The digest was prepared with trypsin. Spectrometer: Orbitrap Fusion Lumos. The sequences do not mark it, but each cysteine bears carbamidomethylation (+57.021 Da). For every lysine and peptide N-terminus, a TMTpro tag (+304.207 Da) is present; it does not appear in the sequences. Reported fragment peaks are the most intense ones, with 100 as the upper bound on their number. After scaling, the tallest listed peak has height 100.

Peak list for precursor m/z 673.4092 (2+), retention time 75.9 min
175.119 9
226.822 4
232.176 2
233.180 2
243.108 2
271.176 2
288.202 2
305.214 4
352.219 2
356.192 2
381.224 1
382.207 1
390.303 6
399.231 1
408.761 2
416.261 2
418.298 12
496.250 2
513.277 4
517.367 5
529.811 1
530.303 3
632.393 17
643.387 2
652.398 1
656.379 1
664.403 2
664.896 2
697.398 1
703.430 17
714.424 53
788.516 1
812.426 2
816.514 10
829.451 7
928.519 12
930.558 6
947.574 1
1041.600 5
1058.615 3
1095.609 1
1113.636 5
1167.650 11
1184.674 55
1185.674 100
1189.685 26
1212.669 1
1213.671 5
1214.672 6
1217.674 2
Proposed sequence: LVDAINQLR (almost certain)
PTMs: only the fixed ones
Theoretical neutral mass: 1344.8050 Da
Backbone bonds with an ion: 8 of 8
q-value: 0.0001
Order not fixed by the main ion series: none
Peak identities: 175.12 y1; 288.20 y2; 416.26 y3; 530.30 y4; 643.39 y5; 714.42 y6; 829.45 y7; 928.52 y8; 418.30 b1; 517.37 b2; 632.39 b3; 703.43 b4; 816.51 b5; 930.56 b6; 1058.62 b7; 271.18 y2-NH3; 399.23 y3-NH3; 513.28 y4-NH3; 697.40 y6-NH3; 812.43 y7-NH3; 390.30 a1; 788.52 a5; 664.40 p-H2O^2+; 664.90 p-NH3^2+; 243.11 int NQ; 356.19 int INQ; 305.21 tag ion